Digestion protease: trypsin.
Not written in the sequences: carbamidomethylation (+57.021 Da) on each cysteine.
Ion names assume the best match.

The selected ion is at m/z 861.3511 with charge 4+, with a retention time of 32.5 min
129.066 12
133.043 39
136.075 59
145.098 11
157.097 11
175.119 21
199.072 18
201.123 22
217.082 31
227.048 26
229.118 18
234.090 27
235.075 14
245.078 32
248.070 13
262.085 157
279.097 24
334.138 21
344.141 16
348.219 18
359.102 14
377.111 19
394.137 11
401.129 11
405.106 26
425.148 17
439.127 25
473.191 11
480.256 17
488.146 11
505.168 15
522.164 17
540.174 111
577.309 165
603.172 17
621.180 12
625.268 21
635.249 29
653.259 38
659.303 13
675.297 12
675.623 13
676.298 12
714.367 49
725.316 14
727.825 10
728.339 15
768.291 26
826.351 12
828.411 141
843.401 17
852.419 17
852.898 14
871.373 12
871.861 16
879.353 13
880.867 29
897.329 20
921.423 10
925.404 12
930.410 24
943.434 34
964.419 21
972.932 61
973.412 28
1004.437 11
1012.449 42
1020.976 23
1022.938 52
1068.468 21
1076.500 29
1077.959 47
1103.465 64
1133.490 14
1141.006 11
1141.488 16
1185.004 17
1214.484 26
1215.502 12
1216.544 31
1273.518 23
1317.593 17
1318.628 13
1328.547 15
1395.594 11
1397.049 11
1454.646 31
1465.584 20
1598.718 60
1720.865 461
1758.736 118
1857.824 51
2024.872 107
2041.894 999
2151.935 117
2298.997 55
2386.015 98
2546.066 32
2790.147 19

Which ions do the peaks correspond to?
- 175.119: y1
- 480.256: y4
- 577.309: y5
- 714.367: y6
- 828.411: y7
- 943.434: y8
- 1103.465: y9
- 1216.544: y10
- 1317.593: y11
- 659.303: y11++
- 1454.646: y12
- 727.825: y12++
- 1598.718: y14
- 1758.736: y15
- 1857.824: y16
- 972.932: y17++
- 2041.894: y18
- 2298.997: y20
- 2386.015: y21
- 2546.066: y22
- 1273.518: y22++
- 2790.147: y24
- 262.085: b2
- 425.148: b3
- 540.174: b4
- 653.259: b5
- 768.291: b6
- 897.329: b7
- 871.373: y15-NH3++
- 964.419: y17-NH3++
- 2024.872: y18-NH3
- 1012.449: y18-H2O++
- 2151.935: y19-H2O
- 1141.006: y20-H2O++
- 1141.488: y20-NH3++
- 1185.004: y21-NH3++
- 522.164: b4-H2O
- 635.249: b5-H2O
- 234.090: a2
- 625.268: a5
- 199.072: SE-H2O internal
- 201.123: DI-CO internal
- 217.082: SE internal
- 229.118: DI internal
- 245.078: DE internal
- 248.070: CS internal
- 279.097: YD internal
- 359.102: ECS-H2O internal
- 377.111: ECS internal
- 405.106: DEC internal
- 439.127: CYD internal
- 505.168: CSEQ internal
- 133.043: immonium C(cam)
- 136.075: immonium Y

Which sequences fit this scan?
TCYDIDECSEQPSVCGSHTICN[Deamidated]NHPGTFR, probability 95%

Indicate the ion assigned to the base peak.
At m/z 2041.894 the ion is y18, which denotes the last 18 residues (PSVCGSHTICNNHPGTFR), charge 1+.

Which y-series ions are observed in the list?
y1, y4, y5, y6, y7, y8, y9, y10, y11, y12, y14, y15, y16, y17, y18, y20, y21, y22 and y24.

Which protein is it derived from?
Nidogen-1 (NID1, P14543), residues 707 to 735.

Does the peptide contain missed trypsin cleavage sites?
No site was missed.